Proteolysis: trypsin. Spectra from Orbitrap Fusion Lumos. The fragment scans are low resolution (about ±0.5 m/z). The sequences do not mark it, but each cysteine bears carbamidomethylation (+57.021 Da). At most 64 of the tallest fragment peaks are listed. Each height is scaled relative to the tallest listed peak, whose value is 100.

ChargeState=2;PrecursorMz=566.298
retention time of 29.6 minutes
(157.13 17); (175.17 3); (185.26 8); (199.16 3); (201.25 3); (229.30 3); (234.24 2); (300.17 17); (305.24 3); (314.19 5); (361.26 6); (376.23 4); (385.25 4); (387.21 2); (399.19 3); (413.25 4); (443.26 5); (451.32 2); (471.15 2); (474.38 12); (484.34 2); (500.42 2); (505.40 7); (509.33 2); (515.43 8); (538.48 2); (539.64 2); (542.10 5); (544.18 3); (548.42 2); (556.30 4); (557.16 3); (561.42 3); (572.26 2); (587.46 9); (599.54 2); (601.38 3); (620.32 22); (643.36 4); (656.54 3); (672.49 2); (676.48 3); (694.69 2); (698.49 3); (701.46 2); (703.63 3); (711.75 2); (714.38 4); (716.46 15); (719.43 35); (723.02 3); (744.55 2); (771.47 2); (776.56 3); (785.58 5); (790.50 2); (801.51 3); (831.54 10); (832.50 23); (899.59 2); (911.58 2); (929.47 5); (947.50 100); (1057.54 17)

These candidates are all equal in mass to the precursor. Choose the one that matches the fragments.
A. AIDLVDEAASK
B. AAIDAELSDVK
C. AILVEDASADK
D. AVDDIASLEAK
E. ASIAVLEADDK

A; AIDLVDEAASK.

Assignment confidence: 99%
Fragment annotation: 234.24 [y2] | 305.24 [y3] | 376.23 [y4] | 505.40 [y5] | 620.32 [y6] | 719.43 [y7] | 832.50 [y8] | 947.50 [y9] | 474.38 [y9²⁺] | 185.26 [b2] | 300.17 [b3] | 413.25 [b4] | 701.46 [y7-H2O] | 929.47 [y9-H2O] | 157.13 [a2] | 385.25 [a4] | 484.34 [a5]